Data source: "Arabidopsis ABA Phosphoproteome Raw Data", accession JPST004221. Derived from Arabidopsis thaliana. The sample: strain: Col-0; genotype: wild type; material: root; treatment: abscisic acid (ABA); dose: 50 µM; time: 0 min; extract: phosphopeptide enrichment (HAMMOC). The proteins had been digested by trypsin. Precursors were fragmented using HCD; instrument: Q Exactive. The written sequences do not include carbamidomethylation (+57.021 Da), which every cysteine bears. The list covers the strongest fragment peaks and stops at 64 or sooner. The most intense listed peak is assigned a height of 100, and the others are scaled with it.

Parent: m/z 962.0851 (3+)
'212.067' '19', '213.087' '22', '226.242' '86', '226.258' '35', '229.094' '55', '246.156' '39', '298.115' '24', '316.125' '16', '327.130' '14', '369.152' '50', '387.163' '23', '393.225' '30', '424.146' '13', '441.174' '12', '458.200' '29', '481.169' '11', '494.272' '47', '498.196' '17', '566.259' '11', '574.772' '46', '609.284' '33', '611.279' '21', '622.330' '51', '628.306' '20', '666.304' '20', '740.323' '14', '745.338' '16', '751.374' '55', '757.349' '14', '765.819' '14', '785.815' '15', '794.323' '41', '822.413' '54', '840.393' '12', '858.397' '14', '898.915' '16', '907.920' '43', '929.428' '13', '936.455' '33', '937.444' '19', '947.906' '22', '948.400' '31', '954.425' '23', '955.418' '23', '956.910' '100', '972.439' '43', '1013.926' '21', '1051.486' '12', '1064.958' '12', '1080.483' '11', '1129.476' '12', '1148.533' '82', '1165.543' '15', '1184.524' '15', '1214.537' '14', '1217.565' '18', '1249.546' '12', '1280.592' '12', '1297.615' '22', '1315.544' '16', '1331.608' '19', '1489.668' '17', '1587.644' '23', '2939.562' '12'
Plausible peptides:
* NNSAAGLETNPDLGTNS[Phospho]PDNAEQTFAR [confident, 99%]
Modifications: phosphorylation on S17
Formula: C114H179N36O50P
Mass error: +0.9 ppm
Matched intensity: 84%
Residues the ladder does not order: G6-L7, P11-D12, T15-N16, A26-R27
Fragment matches: y17^2 956.910; y10 1148.533; y6 751.374; b2 229.094; y7 822.413; y5 622.330; b4-H2O 369.152; y4 494.272; y10^2 574.772; b10 972.439; y17-H3PO4^2 907.920; y14^2 794.323; y2 246.156; y8 936.455; y11-H3PO4^2 609.284; y17-NH3^2 948.400; y3 393.225; b5 458.200; b3-H2O 298.115; b10-NH3 955.418; y14 1587.644; b4 387.163; b10-H2O 954.425; y17-H2O^2 947.906; b13 1297.615; internal PD 213.087; y18^2 1013.926; b7-NH3 611.279; y12-H3PO4^2 666.304; b7 628.306; y12-H3PO4 1331.608; b2-NH3 212.067; y11-H3PO4 1217.565; y14-H3PO4 1489.668; b6-NH3 498.196; b3 316.125; y14-H3PO4^2 745.338; y11 1315.544; y14-NH3^2 785.815; b12 1184.524; internal NPD 327.130; b9 858.397; b8-NH3 740.323; b8 757.349; y13^2 765.819; prec-H3PO4^3 929.428; b9-H2O 840.393; b5-NH3 441.174; y9 1051.486; y23^2 1249.546; y10-NH3^2 566.259